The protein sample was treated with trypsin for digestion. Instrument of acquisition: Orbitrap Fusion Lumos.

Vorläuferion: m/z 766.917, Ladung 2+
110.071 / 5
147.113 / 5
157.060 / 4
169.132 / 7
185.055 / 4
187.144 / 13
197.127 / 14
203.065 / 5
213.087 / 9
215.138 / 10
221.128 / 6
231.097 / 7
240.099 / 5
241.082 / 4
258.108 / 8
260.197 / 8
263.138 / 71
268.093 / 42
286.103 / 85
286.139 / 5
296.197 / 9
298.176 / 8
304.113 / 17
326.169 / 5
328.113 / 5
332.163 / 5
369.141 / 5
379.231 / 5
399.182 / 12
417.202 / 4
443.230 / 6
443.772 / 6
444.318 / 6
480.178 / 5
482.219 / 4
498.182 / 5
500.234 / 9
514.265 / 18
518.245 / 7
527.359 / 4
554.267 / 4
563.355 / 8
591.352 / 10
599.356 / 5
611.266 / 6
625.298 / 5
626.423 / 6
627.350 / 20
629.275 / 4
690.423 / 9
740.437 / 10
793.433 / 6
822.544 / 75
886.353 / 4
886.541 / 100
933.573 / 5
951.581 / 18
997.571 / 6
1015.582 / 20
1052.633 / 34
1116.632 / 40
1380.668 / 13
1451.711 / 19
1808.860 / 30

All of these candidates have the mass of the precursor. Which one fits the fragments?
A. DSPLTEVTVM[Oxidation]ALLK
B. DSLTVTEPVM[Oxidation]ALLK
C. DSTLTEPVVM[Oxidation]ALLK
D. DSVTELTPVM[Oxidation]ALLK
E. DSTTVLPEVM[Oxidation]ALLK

The answer is C. Compare the matched b and y ions: 6 for A, 8 for B, 13 for C, 6 for D and 7 for E.

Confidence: confident, 99%
Annotated peaks: y1 = 147.113; b2-H2O = 185.055; b2 = 203.065; y2 = 260.197; b3-H2O = 286.103; int(PVV) = 296.197; b3 = 304.113; int(EPV) = 326.169; int(M[Oxidation]AL) = 332.163; b4-H2O = 399.182; b4 = 417.202; int(PVVM[Oxidation]) = 443.230; y8++ = 443.772; y4 = 444.318; b5-H2O = 500.234; int(PVVM[Oxidation]A) = 514.265; b5 = 518.245; y5-CH4SO = 527.359; y5 = 591.352; y6-CH4SO = 626.423; int(PVVM[Oxidation]AL) = 627.350; b6-H2O = 629.275; y6 = 690.423; y8-CH4SO = 822.544; y8 = 886.541; y9-CH4SO = 951.581; y9-H2O = 997.571; y9 = 1015.582; y10-CH4SO = 1052.633; y10 = 1116.632